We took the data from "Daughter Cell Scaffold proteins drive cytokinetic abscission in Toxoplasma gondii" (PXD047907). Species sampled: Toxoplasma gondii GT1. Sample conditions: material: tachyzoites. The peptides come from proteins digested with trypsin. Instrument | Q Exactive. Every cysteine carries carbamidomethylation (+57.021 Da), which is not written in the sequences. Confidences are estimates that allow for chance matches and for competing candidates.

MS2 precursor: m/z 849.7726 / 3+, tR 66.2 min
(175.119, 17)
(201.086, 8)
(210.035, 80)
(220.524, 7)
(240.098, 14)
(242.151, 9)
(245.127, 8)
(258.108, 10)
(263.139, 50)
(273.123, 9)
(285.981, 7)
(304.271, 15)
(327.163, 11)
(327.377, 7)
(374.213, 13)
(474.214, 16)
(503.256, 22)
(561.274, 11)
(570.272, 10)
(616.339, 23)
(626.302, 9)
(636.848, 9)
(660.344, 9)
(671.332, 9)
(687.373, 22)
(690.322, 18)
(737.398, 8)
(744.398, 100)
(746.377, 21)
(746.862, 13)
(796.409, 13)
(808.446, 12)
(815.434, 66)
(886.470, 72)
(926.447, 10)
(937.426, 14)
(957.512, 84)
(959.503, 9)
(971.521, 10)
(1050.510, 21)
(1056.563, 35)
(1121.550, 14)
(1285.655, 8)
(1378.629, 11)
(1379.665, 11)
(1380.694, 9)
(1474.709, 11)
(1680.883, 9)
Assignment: TATAESFTQIAEQLVAAAGALEAQR - near certain, 99%
Calculated monoisotopic mass: 2546.2976 Da; Share of listed intensity explained: 60%; Backbone bonds with an ion: 15 of 24; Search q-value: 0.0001; Order taken from the database: T1-E5, S6-Q9, E12-Q13, A23-Q24
Ion assignments:
y(1)	175.119
internal AE	201.086
internal EQ-H2O	240.098
internal QI	242.151
internal EQ	258.108
b(4)-H2O	327.163
y(3)	374.213
b(5)	474.214
y(4)	503.256
y(5)	616.339
y(6)	687.373
y(7)	744.398
y(8)	815.434
y(9)	886.470
b(9)	937.426
y(10)	957.512
b(10)	1050.510
y(11)	1056.563
b(11)	1121.550
b(13)	1378.629
b(14)-NH3	1474.709